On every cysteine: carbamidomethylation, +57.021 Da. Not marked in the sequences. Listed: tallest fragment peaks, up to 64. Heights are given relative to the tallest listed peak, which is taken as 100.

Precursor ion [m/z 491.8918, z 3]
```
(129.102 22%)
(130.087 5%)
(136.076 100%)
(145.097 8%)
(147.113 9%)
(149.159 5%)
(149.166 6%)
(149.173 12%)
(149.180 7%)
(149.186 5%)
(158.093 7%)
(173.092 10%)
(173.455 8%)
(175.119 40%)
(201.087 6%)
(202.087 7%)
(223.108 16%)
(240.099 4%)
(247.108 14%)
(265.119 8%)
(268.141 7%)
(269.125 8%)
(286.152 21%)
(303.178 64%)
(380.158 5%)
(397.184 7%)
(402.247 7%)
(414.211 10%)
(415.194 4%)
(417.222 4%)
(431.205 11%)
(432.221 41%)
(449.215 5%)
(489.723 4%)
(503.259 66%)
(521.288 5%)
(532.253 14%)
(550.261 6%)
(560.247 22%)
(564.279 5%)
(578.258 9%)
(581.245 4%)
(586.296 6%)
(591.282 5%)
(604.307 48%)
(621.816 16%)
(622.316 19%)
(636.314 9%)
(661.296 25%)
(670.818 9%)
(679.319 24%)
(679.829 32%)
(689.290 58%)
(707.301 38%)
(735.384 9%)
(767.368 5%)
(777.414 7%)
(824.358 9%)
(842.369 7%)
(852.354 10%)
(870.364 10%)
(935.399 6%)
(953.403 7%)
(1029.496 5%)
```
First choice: EYREEYTAEQR
Confidence: 99%
Modified residues: none
Calculated monoisotopic mass: 1472.6532 Da
Explained intensity: 63%
From protein: DUF4304 domain-containing protein (HMPREF0397_1691, D5REQ6)
Species: Fusobacterium nucleatum
Stretches of unproven order: E1-Y2
Peak identities:
```
(129.102 22%) (?)
(130.087 5%) (?)
(136.076 100%) (immonium Y)
(145.097 8%) (int(TA-CO))
(147.113 9%) (?)
(149.159 5%) (?)
(149.166 6%) (?)
(149.173 12%) (?)
(149.180 7%) (?)
(149.186 5%) (?)
(158.093 7%) (y1-NH3)
(173.092 10%) (int(TA))
(173.455 8%) (?)
(175.119 40%) (y1)
(201.087 6%) (int(AE))
(202.087 7%) (?)
(223.108 16%) (?)
(240.099 4%) (?)
(247.108 14%) (?)
(265.119 8%) (a2)
(268.141 7%) (?)
(269.125 8%) (?)
(286.152 21%) (y2-NH3)
(303.178 64%) (y2)
(380.158 5%) (?)
(397.184 7%) (?)
(402.247 7%) (?)
(414.211 10%) (y3-H2O)
(415.194 4%) (y3-NH3)
(417.222 4%) (?)
(431.205 11%) (b3-H2O)
(432.221 41%) (y3)
(449.215 5%) (b3)
(489.723 4%) (?)
(503.259 66%) (y4)
(521.288 5%) (?)
(532.253 14%) (?)
(550.261 6%) (a4)
(560.247 22%) (b4-H2O)
(564.279 5%) (?)
(578.258 9%) (b4)
(581.245 4%) (?)
(586.296 6%) (y5-H2O)
(591.282 5%) (y9²⁺)
(604.307 48%) (y5)
(621.816 16%) (?)
(622.316 19%) (?)
(636.314 9%) (?)
(661.296 25%) (?)
(670.818 9%) (?)
(679.319 24%) (?)
(679.829 32%) (?)
(689.290 58%) (b5-H2O)
(707.301 38%) (b5)
(735.384 9%) (?)
(767.368 5%) (y6)
(777.414 7%) (?)
(824.358 9%) (?)
(842.369 7%) (a6)
(852.354 10%) (b6-H2O)
(870.364 10%) (b6)
(935.399 6%) (?)
(953.403 7%) (b7-H2O)
(1029.496 5%) (?)
```

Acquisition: Biological source: Fusobacterium nucleatum subsp. nucleatum ATCC 23726. The sample: strain: ATCC 23726; material: cells; genome: NZ_CP028109.1. Proteins were digested with trypsin. Note that the data were acquired on Orbitrap Fusion with HCD fragmentation.